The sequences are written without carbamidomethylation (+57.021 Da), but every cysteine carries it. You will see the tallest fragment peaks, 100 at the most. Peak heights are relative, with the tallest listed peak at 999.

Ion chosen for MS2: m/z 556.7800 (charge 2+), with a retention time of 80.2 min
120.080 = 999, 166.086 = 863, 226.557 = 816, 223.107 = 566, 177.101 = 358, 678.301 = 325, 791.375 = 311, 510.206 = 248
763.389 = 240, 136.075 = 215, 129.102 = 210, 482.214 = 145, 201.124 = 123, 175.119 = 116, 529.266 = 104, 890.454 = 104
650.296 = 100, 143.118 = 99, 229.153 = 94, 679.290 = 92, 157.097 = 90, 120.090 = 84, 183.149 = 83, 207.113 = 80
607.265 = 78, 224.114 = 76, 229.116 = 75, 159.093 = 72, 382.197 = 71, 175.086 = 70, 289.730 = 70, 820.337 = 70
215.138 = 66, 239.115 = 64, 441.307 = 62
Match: AWDHPAIVGF
Estimated confidence: very strong, 99%
Calculated mass: 1111.5451 Da
Precursor error: +0.3 ppm
Intensity explained: 59%
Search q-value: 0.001
Protein match: Orotidine 5'-phosphate decarboxylase (pyrF, A0ABX5QQ86)
Measured neutral mass: 1111.545 Da
Cleavage: one end was not made by the enzyme
Ions assigned:
166.086: y1+
223.107: y2+
510.206: b4+
607.265: b5+
678.301: b6+
791.375: b7+
890.454: b8+
482.214: a4+
763.389: a7+
129.102: internal-VG-CO
157.097: internal-VG
120.080: F immonium
159.093: W immonium

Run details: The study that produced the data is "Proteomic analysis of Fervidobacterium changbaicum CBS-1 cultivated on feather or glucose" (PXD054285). The sample originates from Fervidobacterium changbaicum. Proteins were digested with trypsin. Instrument | Orbitrap Exploris 480.